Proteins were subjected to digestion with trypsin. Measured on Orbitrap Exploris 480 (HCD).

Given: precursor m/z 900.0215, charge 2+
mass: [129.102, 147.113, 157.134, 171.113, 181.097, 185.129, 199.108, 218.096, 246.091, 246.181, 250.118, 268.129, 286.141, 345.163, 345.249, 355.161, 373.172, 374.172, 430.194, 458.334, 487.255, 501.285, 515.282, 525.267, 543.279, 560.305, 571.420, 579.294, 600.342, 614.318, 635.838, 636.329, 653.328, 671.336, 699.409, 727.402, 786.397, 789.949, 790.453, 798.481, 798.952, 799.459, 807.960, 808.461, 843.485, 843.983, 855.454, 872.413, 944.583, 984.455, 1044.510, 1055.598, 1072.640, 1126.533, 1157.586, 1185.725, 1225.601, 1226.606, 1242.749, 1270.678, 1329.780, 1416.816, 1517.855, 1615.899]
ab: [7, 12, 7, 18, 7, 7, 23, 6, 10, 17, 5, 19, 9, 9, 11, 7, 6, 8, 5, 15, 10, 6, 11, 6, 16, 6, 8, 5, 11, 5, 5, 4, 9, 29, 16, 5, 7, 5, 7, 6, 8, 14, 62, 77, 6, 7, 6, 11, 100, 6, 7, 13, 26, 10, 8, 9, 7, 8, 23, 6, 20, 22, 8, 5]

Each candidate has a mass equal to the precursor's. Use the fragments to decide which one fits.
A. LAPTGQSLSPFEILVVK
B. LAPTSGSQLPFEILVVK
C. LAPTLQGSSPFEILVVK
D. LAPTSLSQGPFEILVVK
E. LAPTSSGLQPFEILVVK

E

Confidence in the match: high, 99%
Annotation: y1-H2O at 129.102 | y1 at 147.113 | a2 at 157.134 | internal GL at 171.113 | internal PT-H2O at 181.097 | b2 at 185.129 | internal PT at 199.108 | y2 at 246.181 | internal PTS-H2O at 268.129 | internal PTS at 286.141 | y3 at 345.249 | internal PTSS at 373.172 | internal PFE at 374.172 | internal PTSSG at 430.194 | y4 at 458.334 | internal PFEI at 487.255 | internal PTSSGL at 543.279 | y5 at 571.420 | internal PFEIL at 600.342 | b7 at 614.318 | a8 at 699.409 | b8 at 727.402 | y15-H2O++ at 798.952 | y15-H2O++ M+1 at 799.459 | y15++ at 807.960 | y15++ M+1 at 808.461 | y16++ at 843.485 | y16++ M+1 at 843.983 | b9 at 855.454 | y8 at 944.583 | y9 at 1072.640 | y10 at 1185.725 | y11 at 1242.749 | y12 at 1329.780 | y13 at 1416.816 | y14 at 1517.855